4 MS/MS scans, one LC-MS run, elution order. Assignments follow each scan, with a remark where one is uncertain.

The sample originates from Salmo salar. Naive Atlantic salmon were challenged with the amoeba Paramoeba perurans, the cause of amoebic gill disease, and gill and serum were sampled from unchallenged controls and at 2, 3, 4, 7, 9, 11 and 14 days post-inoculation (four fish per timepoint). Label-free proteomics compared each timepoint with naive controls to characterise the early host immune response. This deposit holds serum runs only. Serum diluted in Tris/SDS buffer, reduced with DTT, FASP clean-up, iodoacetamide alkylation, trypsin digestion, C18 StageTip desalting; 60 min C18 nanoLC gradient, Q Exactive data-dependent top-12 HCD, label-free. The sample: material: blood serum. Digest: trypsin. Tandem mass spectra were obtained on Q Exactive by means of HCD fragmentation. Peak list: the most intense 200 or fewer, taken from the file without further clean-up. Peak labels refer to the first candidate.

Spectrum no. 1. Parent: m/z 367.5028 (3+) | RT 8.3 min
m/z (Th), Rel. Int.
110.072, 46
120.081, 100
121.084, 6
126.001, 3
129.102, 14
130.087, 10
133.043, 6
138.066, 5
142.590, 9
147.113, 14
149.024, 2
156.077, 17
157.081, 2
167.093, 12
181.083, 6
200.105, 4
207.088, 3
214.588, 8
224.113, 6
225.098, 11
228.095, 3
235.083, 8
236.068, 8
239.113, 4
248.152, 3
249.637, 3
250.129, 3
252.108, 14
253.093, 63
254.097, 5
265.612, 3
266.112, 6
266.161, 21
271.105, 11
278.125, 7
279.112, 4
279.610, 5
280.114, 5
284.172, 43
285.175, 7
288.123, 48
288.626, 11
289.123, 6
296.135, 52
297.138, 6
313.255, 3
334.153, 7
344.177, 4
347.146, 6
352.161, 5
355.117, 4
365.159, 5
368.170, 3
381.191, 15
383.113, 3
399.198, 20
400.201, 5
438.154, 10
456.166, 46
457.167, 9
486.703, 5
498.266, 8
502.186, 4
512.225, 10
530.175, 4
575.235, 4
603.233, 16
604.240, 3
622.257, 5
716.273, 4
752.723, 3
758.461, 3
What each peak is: 147.113: y1 +K, 284.172: y2 +H, 142.590: y2^2, 399.198: y3 +D, 200.105: y3^2, 498.266: y4 +V, 249.637: y4^2, 296.135: b2 +(+57.02)-TH, 456.166: b3 +C(+57.02), 603.233: b4 +F, 129.102: y1-18, 130.087: y1-17, 266.161: y2-18, 381.191: y3-18, 278.125: b2-18, 438.154: b3-18, 575.235: a4, 225.098: int DH-28, 253.093: int DH, 352.161: int VDH, 110.072: Imm-H, 120.081: Imm-F, 133.043: Imm-C(cam), 121.084: Imm-F iso1, 254.097: int DH iso1, 285.175: y2 iso1, 297.138: b2 iso1, 400.201: y3 iso1, 457.167: b3 iso1, 604.240: b4 iso1
Match: (+57.02)-THC(+57.02)FVDHK (uncertain); or TH(+57.02)C(+57.02)FVDHK (outside chance)
Positional isomers that this scan does not fully resolve.

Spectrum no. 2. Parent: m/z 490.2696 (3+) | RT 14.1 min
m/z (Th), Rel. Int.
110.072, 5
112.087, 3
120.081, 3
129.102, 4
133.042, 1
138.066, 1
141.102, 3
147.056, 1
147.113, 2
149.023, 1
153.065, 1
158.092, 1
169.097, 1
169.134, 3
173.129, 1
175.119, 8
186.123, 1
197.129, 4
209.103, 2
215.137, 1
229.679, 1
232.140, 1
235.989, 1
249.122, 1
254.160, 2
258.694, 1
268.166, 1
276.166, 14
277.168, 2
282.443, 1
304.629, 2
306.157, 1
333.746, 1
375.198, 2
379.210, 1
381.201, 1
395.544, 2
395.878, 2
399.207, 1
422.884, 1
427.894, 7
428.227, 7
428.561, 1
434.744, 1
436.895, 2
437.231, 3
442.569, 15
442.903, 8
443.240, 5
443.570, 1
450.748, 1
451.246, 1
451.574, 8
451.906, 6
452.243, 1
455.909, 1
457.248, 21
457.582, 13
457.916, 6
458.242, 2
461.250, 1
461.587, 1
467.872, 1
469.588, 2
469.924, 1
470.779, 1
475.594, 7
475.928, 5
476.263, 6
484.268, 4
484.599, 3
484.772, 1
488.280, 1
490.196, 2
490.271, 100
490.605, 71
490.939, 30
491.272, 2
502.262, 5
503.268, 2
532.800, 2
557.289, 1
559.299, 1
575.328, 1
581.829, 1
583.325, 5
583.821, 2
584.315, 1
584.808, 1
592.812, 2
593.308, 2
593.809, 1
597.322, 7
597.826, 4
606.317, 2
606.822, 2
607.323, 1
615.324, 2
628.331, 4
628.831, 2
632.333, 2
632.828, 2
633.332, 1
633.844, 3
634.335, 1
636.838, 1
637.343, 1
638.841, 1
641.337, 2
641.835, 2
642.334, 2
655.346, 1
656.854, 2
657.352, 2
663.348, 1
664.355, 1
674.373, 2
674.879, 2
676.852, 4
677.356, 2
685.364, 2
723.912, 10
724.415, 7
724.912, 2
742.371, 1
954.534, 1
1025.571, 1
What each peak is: 175.119: y1 +R, 276.166: y2 +T, 532.800: y9^2, 636.838: y11^2 +AH, 685.364: y12^2 +P, 457.248: y12^3, 197.129: b2 +VP, 268.166: b3 +A, 476.263: b5 +HA, 575.328: b6 +V, 597.322: b11^2, 158.092: y1-17, 592.812: y10-17^2, 628.331: y11-17^2, 676.852: y12-17^2, 458.242: b5-18, 1025.571: b10-17, 638.841: b12-18^2, 169.134: a2, 484.268: parent-18^3, 490.271: parent^3, 306.157: int PAH, 379.210: int AHAV, 110.072: Imm-H, 112.087: Imm-R-17, 277.168: y2 iso1, 457.582: y12^3 iso1, 457.916: y12^3 iso2, 484.599: parent-18^3 iso1, 490.605: parent^3 iso1, 490.939: parent^3 iso2, 491.272: parent^3 iso3, 593.308: y10-17^2 iso1, 593.809: y10-17^2 iso2, 597.826: b11^2 iso1, 628.831: y11-17^2 iso1, 637.343: y11^2 iso1, 677.356: y12-17^2 iso1
Match: VPAHAVITRPETR with a sodium ion in place of a proton (+21.982 Da); the site is not settled (probable)

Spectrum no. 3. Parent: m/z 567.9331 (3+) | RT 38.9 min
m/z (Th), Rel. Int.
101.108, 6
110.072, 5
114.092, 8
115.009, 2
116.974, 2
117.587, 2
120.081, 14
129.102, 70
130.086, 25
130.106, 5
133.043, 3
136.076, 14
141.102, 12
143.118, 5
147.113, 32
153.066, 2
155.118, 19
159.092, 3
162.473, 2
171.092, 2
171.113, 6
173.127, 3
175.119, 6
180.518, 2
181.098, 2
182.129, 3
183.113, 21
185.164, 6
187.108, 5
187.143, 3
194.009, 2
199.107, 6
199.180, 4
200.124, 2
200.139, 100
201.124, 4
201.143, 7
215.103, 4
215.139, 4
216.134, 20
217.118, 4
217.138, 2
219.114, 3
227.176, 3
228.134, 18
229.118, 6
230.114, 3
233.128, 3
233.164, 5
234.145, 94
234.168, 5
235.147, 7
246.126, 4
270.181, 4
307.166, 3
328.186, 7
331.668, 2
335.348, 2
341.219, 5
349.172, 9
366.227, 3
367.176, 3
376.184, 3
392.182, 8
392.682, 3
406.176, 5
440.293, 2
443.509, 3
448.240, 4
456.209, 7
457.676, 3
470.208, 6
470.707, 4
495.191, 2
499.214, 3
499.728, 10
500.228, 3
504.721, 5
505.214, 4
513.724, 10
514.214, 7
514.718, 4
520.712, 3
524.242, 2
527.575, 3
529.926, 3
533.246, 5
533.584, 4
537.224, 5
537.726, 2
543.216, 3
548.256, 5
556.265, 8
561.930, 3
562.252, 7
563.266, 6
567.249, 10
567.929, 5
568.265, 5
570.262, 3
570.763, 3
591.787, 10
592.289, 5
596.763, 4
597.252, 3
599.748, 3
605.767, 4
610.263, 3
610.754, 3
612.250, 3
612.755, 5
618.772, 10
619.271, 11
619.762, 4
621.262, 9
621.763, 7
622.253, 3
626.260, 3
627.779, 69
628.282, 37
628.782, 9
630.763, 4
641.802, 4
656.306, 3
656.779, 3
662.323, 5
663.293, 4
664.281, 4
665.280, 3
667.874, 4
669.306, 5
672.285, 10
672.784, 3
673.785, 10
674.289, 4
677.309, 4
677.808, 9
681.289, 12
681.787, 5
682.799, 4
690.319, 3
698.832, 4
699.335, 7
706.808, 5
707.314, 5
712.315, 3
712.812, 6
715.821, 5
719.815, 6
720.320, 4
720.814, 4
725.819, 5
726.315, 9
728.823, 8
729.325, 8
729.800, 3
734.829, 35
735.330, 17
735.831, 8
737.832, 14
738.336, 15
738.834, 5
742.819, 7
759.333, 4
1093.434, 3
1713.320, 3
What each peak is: 147.113: y1 +K, 234.145: y2 +S, 349.172: y3 +D, 448.240: y4 +V, 563.266: y5 +D, 630.763: y11^2, 681.289: y12^2 +T, 737.832: y13^2 +L, 228.134: b2 +NI, 341.219: b3 +L, 129.102: y1-18, 130.086: y1-17, 216.134: y2-18, 217.118: y2-17, 520.712: y9-18^2, 622.253: y11-17^2, 672.285: y12-18^2, 728.823: y13-18^2, 729.325: y13-17^2, 200.139: a2, 561.930: parent-18^3, 562.252: parent-17^3, 567.929: parent^3, 328.186: int LDV, 101.108: Imm-K, 130.106: y1-18 iso1, 201.143: a2 iso1, 217.138: y2-18 iso1, 235.147: y2 iso1, 568.265: parent^3 iso1, 672.784: y12-18^2 iso1, 681.787: y12^2 iso1, 738.336: y13^2 iso1, 738.834: y13^2 iso2
Match: NILTTTEQSLDVDSK, carrying a calcium ion in place of two protons (+37.947 Da) at an undetermined site (probable)

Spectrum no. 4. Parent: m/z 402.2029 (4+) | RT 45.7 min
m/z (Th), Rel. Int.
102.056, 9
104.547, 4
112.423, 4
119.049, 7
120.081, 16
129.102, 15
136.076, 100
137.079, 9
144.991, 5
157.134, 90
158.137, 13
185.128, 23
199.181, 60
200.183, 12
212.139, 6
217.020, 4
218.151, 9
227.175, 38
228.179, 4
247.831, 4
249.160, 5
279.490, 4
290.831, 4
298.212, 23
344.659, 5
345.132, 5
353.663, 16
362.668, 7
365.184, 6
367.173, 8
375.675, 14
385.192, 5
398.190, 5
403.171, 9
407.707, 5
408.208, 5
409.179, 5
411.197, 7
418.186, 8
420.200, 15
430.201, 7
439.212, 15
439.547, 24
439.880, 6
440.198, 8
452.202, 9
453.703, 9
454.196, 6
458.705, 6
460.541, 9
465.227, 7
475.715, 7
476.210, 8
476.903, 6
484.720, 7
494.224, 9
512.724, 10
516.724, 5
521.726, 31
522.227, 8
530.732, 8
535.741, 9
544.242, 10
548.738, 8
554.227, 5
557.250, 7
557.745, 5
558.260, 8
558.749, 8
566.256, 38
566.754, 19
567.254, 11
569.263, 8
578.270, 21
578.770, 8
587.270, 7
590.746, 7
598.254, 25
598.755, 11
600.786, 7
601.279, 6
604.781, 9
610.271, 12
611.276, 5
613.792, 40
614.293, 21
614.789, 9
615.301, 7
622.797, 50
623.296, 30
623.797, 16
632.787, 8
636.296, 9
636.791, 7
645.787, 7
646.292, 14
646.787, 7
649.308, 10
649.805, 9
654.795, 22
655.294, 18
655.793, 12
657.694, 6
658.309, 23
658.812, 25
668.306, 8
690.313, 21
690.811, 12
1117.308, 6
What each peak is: nothing assigned
Match: no peptide assigned